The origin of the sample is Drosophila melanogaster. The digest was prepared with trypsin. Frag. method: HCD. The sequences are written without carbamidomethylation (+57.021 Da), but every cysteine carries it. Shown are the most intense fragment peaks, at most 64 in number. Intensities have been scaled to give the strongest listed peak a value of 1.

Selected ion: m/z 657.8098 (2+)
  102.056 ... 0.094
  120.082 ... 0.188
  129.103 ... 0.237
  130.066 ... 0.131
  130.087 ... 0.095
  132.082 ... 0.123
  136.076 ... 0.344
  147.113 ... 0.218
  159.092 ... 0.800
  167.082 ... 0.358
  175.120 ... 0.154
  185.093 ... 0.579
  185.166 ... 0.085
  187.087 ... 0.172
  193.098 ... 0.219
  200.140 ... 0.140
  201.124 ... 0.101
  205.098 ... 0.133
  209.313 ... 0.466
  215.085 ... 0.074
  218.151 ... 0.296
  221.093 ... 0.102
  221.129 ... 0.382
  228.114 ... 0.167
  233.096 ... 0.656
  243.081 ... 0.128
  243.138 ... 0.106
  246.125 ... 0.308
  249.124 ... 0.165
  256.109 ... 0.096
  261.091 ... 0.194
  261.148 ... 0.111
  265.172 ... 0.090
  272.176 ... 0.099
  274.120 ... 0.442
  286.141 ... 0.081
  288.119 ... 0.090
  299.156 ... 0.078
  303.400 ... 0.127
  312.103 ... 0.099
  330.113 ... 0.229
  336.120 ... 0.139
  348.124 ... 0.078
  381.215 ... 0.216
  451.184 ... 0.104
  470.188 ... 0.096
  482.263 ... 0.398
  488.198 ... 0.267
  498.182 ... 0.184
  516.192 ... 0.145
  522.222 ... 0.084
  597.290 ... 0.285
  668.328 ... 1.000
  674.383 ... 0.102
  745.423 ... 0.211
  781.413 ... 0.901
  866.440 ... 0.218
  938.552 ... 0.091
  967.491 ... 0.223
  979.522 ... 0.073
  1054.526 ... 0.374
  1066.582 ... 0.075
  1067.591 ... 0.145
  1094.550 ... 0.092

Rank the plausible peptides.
{"EMSWIADTYAK": "99%"}

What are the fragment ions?
y6 = 668.328, y7 = 781.413, imm. W = 159.092, a2 = 233.096, int SW = 274.120, y4 = 482.263, y9 = 1054.526, imm. Y = 136.076, int SW-CO = 246.125, y2 = 218.151, y5 = 597.290, y1-H2O = 129.103, b3-H2O = 330.113, y8 = 967.491, y1 = 147.113, y3 = 381.215, b2 = 261.091, b4-H2O = 516.192, y2-H2O = 200.140, b2-H2O = 243.081, int ADTY = 451.184, y2-NH3 = 201.124, int SW-H2O = 256.109, y1-NH3 = 130.087, a1 = 102.056, int ADT = 288.119, b3 = 348.124

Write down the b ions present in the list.
b2 and b3.

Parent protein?
Glutamate dehydrogenase, mitochondrial (Gdh, P54385), residues 223 to 233.